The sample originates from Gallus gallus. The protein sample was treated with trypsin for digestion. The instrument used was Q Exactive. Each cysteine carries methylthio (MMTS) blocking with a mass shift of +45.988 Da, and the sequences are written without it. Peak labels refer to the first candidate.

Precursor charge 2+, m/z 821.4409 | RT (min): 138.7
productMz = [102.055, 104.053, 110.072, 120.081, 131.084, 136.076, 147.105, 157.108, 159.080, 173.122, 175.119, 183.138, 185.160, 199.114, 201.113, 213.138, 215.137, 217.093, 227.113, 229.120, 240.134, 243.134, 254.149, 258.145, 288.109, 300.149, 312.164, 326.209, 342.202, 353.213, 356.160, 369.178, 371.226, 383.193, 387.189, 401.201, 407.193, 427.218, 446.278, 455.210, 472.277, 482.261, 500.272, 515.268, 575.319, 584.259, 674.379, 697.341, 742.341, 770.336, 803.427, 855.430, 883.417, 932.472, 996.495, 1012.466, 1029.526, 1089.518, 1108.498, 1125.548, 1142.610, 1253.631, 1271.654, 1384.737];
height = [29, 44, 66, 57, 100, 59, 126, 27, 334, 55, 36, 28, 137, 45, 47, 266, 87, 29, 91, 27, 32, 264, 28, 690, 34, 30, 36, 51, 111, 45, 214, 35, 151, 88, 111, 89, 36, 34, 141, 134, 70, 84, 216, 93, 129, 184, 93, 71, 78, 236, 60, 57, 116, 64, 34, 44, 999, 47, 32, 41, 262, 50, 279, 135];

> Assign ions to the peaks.
446.278 = y3 +WIK | 575.319 = y4 +E | 803.427 = y6 +EV | 932.472 = y7 +E | 1029.526 = y8 +P | 515.268 = y8^2+ | 1142.610 = y9 +L | 1271.654 = y10 +E | 1384.737 = y11 +I | 258.145 = b3 +SAV | 371.226 = b4 +I | 500.272 = b5 +E | 1253.631 = y10-H2O | 240.134 = b3-H2O | 482.261 = b5-H2O | 472.277 = a5 | 229.120 = internal EV | 243.134 = internal IE | 342.202 = internal VIE | 584.259 = internal PEEVE | 770.336 = internal PEEVEW | 102.055 = imm(E)

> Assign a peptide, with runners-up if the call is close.
SAVIELPEEVEWIK
Assignment confidence: confident

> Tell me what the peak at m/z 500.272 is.
m/z 500.272 is b5: the first 5 residues (SAVIE), charge 1+.

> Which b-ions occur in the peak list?
b3, b4 and b5.

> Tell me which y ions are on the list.
y3, y4, y6, y7, y8, y9, y10 and y11.